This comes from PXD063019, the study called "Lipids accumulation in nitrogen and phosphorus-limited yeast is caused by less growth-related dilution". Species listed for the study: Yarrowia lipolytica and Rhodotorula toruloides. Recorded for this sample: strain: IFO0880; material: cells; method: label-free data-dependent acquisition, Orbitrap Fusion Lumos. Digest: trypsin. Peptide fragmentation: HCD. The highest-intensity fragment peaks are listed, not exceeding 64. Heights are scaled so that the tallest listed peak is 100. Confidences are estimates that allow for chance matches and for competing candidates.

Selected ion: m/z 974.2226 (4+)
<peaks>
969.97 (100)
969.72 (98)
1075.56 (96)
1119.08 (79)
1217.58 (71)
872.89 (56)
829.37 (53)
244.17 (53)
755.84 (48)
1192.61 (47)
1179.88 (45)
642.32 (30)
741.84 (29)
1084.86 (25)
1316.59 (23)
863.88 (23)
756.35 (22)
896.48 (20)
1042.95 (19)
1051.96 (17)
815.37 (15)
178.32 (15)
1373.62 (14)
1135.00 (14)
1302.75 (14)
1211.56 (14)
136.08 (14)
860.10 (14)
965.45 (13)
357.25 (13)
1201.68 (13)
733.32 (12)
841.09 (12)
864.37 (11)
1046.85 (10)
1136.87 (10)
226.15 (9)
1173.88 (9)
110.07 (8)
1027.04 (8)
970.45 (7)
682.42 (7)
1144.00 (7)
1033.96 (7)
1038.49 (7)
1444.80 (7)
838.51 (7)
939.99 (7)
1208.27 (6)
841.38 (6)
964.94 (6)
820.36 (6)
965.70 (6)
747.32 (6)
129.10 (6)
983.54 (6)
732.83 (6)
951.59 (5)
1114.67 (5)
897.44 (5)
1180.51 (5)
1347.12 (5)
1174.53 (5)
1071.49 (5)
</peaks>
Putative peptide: QRLEDNPANYDGHFSPSSSPSYAATSYIRPVELPK (almost certain)
PTMs: none
Precursor error: -1.1 ppm
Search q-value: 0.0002
Organism: Rhodotorula toruloides
Order not shown by the fragments: Q1-D5, P7-N9, Y10-D11, P20-S21, P30-V31, P34-K35
Fragment annotation: 110.07 is imm. H, 129.10 is y1-H2O, 136.08 is imm. Y, 226.15 is y2-H2O, 244.17 is y2, 357.25 is y3, 642.32 is b5, 682.42 is y6, 747.32 is b13-NH3++, 755.84 is b13++, 756.35 is b6, 820.36 is b14-H2O++, 829.37 is b14++, 838.51 is y7, 841.09 is y23+++, 860.10 is y24+++, 863.88 is b15-H2O++, 864.37 is b15-NH3++, 872.89 is b15++, 896.48 is y16++, 939.99 is y17++, 951.59 is y8, 964.94 is b17++, 969.72 is parent-H2O++++, 969.97 is parent-NH3++++, 983.54 is y18++, 1027.04 is y19++, 1038.49 is b9, 1042.95 is b19-H2O++, 1046.85 is y29+++, 1051.96 is b19++, 1071.49 is b29+++, 1075.56 is y20++, 1084.86 is y30+++, 1114.67 is y9, 1119.08 is y21++, 1135.00 is b21-H2O++, 1136.87 is b31+++, 1144.00 is b21++, 1179.88 is b32+++, 1192.61 is y22++, 1201.68 is y10, 1217.58 is b33+++, 1302.75 is y11, 1316.59 is b11, 1347.12 is b25++, 1373.62 is b12, 1444.80 is y13